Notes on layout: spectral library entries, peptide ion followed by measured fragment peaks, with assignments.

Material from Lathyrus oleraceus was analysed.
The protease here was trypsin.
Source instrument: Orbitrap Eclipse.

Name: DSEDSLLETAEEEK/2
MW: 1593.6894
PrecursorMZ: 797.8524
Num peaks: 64
102.055 91 imm. E
129.102 70 y1-H2O+
130.049 64
147.113 76 y1+
157.060 44
173.128 44
175.071 230 a2+
185.056 137 b2-H2O+
199.071 124 int(SE-H2O)
203.066 204 b2+
217.082 92 int(SE)
227.066 97 int(ED-H2O)
243.134 49 int(LE)
245.077 69 int(ED)
258.145 93 y2-H2O+
259.093 47 int(EE)
276.155 133 y2+
286.104 46
296.088 80
298.140 84 int(DSL-H2O)
314.098 404 b3-H2O+
316.151 44 int(DSL)
332.109 244 b3+
387.188 147 y3-H2O+
399.188 48
405.198 147 y3+
413.168 49
427.183 63
429.126 114 b4-H2O+
431.178 87 int(ETAE)
447.137 135 b4+
496.204 54
498.147 68
515.204 85
516.158 158 b5-H2O+
516.231 53 y4-H2O+
534.167 133 b5+
534.243 171 y4+
542.212 60
560.220 53
584.226 51
601.248 66
602.241 48
605.278 216 y5+
611.232 95
629.244 151 b6-H2O+
647.252 81 b6+
706.326 442 y6+
760.337 44 b7+
817.359 141 y7-H2O+
835.369 607 y7+
836.371 636 y7+ 13C
930.440 49 y8-H2O+
931.448 74
948.452 681 y8+
949.455 999
1061.537 142 y9+
1062.539 389
1148.569 126 y10+
1149.570 400
1246.592 55
1263.599 107 y11+
1264.598 349
1393.639 48
Confidence in the match: confident

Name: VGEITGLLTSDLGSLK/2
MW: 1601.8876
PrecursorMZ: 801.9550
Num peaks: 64
102.055 31 imm. E
129.102 50 a2+
147.113 30 y1+
157.097 150 b2+
173.129 23
187.072 79 int(GE)
197.129 67 int(IT-H2O)
215.139 81 int(IT)
243.135 46 int(EI)
254.150 43 int(ITG-H2O)
258.145 73 a3+
260.197 36 y2+
272.161 76 int(ITG)
286.140 611 b3+
300.156 116 int(GEI)
342.167 28
347.230 52 y3+
353.219 39
354.204 42
357.251 29
369.178 49
371.230 161 a4+
383.194 84
385.246 56 int(ITGL)
387.189 55
399.225 87 b4+
401.204 54 int(GEIT)
404.252 128 y4+
426.200 34
454.267 22
458.226 34
467.285 21
472.278 28 a5+
482.262 56 b5-H2O+
500.272 50 b5+
512.275 23
517.336 200 y5+
529.300 35 a6+
539.283 53 b6-H2O+
553.300 28
557.294 92 b6+
571.310 55
625.356 27
632.363 89 y6+
642.383 49 a7+
652.366 47 b7-H2O+
656.327 26
670.377 95 b7+
684.393 22
688.354 23
719.396 231 y7+
783.449 37
792.946 37 p-H2O++
820.443 622 y8+
878.493 21
915.515 43 y9-H2O+
933.526 708 y9+
1046.611 232 y10+
1085.621 48 y11-H2O+
1103.632 861 y11+
1186.667 79 y12-H2O+
1204.678 999 y12+
1317.762 128 y13+
1503.823 26 y15+
Confidence in the match: confident

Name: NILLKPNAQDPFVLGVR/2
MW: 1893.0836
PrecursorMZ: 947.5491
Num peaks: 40
120.080 12 imm. F
129.101 130
175.118 28 y1+
199.180 10 int(IL-CO)
200.139 207 a2+
227.175 14 int(IL)
228.110 12
228.134 218 b2+
242.186 73 int(LK)
296.196 13
313.223 30 a3+
324.194 12 b3-NH3+
331.209 22 y3+
341.218 357 b3+
444.294 14 y4+
454.303 56 b4+
526.222 17
621.110 10
654.331 16
656.857 42 y12++
679.449 11 b6+
711.895 13 y13-H2O++
720.903 127 y13++
777.442 19 y14++
787.485 482 y7+
833.987 29 y15++
902.514 31 y8+
917.992 13
939.042 23 p-NH3++
1030.568 26 y9+
1101.609 34 y10+
1107.619 41 b10+
1215.649 38 y11+
1294.708 13
1295.666 23 y12-NH3+
1312.708 999 y12+
1431.583 12
1440.804 141 y13+
1553.889 60 y14+
1666.967 17 y15+
Confidence in the match: confident